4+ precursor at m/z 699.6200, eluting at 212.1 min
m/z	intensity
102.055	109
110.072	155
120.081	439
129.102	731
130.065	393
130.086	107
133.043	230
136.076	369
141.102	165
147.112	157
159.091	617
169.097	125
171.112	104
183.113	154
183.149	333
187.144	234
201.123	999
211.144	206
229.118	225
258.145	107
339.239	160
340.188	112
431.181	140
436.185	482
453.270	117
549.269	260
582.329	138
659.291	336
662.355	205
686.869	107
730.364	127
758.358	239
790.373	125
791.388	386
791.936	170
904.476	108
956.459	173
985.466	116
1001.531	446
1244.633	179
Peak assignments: 147.112 (y1), 436.185 (y3), 549.269 (y4), 662.355 (y5), 791.388 (y6), 904.476 (y7), 1001.531 (y8), 1244.633 (y10), 686.869 (y11++), 791.936 (y13++), 229.118 (b2), 659.291 (b5), 758.358 (b6), 956.459 (b8), 129.102 (y1-H2O), 130.086 (y1-NH3), 258.145 (y2-H2O), 201.123 (a2), 730.364 (a6), 141.102 (int AP-CO), 169.097 (int AP), 183.149 (int PL-CO), 211.144 (int PL), 339.239 (int PLK), 340.188 (int PLE), 431.181 (int C[+57.0215]NR), 453.270 (int PLEL), 102.055 (imm. E), 133.043 (imm. C(cam)), 159.091 (imm. W)
Putative peptide: DLC[+57.0215]NRVPTWAPLKGWPLELIC[+57.0215]EK
Estimated confidence: 90%
Formula: C127H199N33O34S2; Mass error: +7.5 ppm; Observed mass: 2794.451 Da

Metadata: The sample derives from Homo sapiens. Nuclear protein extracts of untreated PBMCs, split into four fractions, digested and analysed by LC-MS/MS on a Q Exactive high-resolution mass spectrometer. Recorded for this sample: material: peripheral blood mononuclear cells; treatment: untreated control; extract: nuclear proteins; method: Q Exactive LC-MS/MS. The proteins had been digested by trypsin. The data were collected using HCD fragmentation.